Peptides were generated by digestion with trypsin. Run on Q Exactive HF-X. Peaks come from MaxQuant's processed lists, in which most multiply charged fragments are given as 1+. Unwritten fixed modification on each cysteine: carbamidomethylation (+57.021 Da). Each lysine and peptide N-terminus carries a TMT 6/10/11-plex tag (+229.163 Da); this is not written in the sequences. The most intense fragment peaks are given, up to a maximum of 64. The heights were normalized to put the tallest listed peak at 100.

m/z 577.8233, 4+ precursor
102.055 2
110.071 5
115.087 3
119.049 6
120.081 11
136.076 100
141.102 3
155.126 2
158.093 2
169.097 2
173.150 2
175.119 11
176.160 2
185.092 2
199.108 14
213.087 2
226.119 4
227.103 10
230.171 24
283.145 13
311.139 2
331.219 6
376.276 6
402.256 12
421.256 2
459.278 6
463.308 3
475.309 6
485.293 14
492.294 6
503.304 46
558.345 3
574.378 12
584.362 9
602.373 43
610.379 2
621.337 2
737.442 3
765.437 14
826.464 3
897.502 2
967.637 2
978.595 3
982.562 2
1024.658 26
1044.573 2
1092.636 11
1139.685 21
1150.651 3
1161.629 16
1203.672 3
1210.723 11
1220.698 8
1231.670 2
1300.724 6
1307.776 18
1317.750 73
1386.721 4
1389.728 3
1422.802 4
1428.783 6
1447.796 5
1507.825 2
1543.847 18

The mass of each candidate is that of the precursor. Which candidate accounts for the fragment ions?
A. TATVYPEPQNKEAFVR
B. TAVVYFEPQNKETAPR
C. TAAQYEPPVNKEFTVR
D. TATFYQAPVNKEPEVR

A, namely TATVYPEPQNKEAFVR. Count of matched b and y ions: 14 for A, 3 for B, 3 for C and 4 for D.

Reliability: almost certain, 99%
Fragment matches: 102.06 = imm E | 120.08 = imm F | 136.08 = imm Y | 158.09 = y1-NH3 | 175.12 = y1 | 199.11 = int PE-CO | 226.12 = int PQ | 227.10 = int PE | 230.17 = intact tag | 331.22 = b1 | 402.26 = b2 | 421.26 = y3 | 475.31 = a3 | 485.29 = b3-H2O | 492.29 = y4 | 503.30 = b3 | 558.35 = int KEA | 574.38 = a4 | 584.36 = b4-H2O | 602.37 = b4 | 621.34 = y5 | 737.44 = a5 | 765.44 = b5 | 826.46 = int PQNKE | 897.50 = int PQNKEA | 978.60 = y6 | 1092.64 = y7 | 1203.67 = y8-NH3 | 1220.70 = y8 | 1300.72 = y9-NH3 | 1317.75 = y9 | 1428.78 = y10-H2O | 1543.85 = y11